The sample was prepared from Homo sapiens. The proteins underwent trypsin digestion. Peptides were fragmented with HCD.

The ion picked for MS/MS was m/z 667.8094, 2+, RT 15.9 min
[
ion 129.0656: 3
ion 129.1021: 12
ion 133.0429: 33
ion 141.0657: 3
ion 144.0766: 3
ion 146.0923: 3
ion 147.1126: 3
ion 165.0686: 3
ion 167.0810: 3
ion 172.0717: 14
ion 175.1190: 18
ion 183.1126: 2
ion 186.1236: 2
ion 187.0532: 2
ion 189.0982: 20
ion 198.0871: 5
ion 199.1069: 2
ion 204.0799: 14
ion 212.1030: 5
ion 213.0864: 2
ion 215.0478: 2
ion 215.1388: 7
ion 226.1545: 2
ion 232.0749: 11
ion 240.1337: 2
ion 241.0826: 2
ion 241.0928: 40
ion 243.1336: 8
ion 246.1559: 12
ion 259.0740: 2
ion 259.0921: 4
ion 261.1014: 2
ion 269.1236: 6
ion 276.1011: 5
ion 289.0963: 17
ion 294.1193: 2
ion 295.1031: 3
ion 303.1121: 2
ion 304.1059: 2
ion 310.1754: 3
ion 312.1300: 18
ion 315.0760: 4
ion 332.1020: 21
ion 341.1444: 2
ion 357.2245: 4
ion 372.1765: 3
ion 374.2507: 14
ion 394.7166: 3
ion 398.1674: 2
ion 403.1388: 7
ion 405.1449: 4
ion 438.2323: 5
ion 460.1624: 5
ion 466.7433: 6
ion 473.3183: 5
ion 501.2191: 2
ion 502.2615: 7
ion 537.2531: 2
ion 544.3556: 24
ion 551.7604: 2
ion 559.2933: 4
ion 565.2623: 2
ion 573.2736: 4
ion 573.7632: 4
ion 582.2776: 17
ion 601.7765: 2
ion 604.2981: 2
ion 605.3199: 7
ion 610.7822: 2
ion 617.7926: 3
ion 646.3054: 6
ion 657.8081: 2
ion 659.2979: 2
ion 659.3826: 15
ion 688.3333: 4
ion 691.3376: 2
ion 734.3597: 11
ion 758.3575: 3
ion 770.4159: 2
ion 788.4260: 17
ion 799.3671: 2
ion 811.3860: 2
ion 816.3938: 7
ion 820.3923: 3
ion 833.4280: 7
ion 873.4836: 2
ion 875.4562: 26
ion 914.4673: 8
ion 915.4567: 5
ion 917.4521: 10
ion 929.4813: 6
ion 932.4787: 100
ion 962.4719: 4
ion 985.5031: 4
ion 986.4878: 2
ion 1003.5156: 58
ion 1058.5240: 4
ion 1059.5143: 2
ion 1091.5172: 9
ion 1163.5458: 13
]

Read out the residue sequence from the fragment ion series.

Converting the precursor at m/z 667.8094 (2+) to neutral mass gives 1333.604 Da.

Reading the y ions from the C-terminus, with water plus a proton (19.018) as the start:
y1 175.1190: +156.1012 = R
y2 246.1559: +71.0369 = A
y3 374.2507: +128.0948 = K
y4 473.3183: +99.0676 = V
y5 544.3556: +71.0373 = A
y6 659.3826: +115.0270 = D
y7 788.4260: +129.0434 = E
y8 875.4562: +87.0302 = S
y9 932.4787: +57.0225 = G
y10 1003.5156: +71.0369 = A
y11 1163.5458: +160.0302 = C(+57.02)
Subtracting the last y ion from MH+: 171.07 = a gap, perhaps G + N

The b ladder begins at 1.007 (a proton) and is read from the N-terminus:
b2 172.0717: +171.0644 = a gap, perhaps G + N
b3 332.1020: +160.0303 = C(+57.02)
b4 403.1388: +71.0368 = A
b5 460.1624: +57.0236 = G

Combined: {171.0644}C[Carbamidomethyl]AGSEDAVKAR. These steps give only the mass of each gap.

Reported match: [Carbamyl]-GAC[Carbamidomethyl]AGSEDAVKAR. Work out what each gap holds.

171.0644 = [Carbamyl]-GA (calculated 171.064)
Total: 1333.604 Da calculated, 1333.604 Da from the precursor.

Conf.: near certain, 99%
Fragment assignments:
y9 932.4787
y10 1003.5156
imm C(cam) 133.0429
y8 875.4562
y5 544.3556
b3 332.1020
y1 175.1190
y7 788.4260
y11^2 582.2776
internal-C[Carbamidomethyl]AG 289.0963
y6 659.3826
b2 172.0717
y3 374.2507
internal-AC[Carbamidomethyl]-28 204.0799
y11 1163.5458
y2 246.1559
internal-AC[Carbamidomethyl] 232.0749
y9-18 914.4673
y10^2 502.2615
b4 403.1388
y9^2 466.7433
y4 473.3183
y9-17 915.4567
y8^2 438.2323
b5 460.1624
y11-17^2 573.7632
y11-18^2 573.2736
y10-18 985.5031
y3-17 357.2245
y12^2 617.7926
internal-AG 129.0656
a2 144.0766
y7^2 394.7166
internal-AC[Carbamidomethyl]A 303.1121
y10-17 986.4878
y7-18 770.4159
precursor-17^2 659.2979
a3 304.1059